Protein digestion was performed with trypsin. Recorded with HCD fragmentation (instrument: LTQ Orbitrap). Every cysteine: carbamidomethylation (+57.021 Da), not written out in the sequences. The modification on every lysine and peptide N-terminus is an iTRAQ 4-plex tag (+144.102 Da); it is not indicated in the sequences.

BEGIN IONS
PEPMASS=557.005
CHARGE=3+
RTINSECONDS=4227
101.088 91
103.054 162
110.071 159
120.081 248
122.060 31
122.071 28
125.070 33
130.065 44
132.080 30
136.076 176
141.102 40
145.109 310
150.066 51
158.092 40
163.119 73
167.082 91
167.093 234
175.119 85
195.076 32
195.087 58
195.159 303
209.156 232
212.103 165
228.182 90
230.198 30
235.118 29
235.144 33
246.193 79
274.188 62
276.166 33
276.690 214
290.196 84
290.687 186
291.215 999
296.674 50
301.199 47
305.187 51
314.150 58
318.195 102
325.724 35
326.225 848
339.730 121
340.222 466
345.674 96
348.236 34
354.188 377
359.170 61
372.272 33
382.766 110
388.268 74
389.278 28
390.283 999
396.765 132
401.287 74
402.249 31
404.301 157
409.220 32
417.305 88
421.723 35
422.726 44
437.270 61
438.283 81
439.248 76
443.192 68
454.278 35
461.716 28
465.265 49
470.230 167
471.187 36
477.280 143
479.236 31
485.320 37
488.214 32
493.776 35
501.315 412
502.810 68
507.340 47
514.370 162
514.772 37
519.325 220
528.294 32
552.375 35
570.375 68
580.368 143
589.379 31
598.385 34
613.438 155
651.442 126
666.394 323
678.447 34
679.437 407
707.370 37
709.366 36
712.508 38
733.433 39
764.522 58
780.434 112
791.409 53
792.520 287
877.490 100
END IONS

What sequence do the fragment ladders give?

The precursor at m/z 557.005, charge 3+, has a neutral mass of 1667.993 Da.

y ions: C-terminus first, starting mass water plus a proton (19.018):
y1 291.215: +272.197 = K(+144.10)
y2 390.283: +99.068 = V
y3 519.325: +129.042 = E
y4 666.394: +147.069 = F
y5 780.434: +114.040 = N
y6 877.490: +97.056 = P
From the end of the y ladder to the whole peptide (MH+): 791.51 = a gap, not read here

b series | from N-terminus | start H+ (1.007):
b1 417.305: +416.298 = K(+144.10) with the terminal +144.10
b2 580.368: +163.063 = Y
b3 679.437: +99.069 = V
b4 792.520: +113.083 = L/I

Peptide: KYVLPNFEVK | calculated mass: 1667.998 Da. Note that the steps do not separate L from I.

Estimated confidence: very high, 99%
Labelled peaks: 291.215 y1 +K, 390.283 y2 +V, 519.325 y3 +E, 666.394 y4 +F, 780.434 y5 +N, 877.490 y6 +P, 439.248 y6 2+, 417.305 b1 +K, 209.156 b1 2+, 580.368 b2 +Y, 290.687 b2 2+, 679.437 b3 +V, 340.222 b3 2+, 792.520 b4 +L, 396.765 b4 2+, 274.188 y1-NH3, 372.272 y2-H2O, 501.315 y3-H2O, 552.375 a2, 651.442 a3, 764.522 a4, 212.103 int. PN, 359.170 int. PNF, 488.214 int. PNFE, 120.081 F immonium, 136.076 Y immonium, 145.109 cleaved tag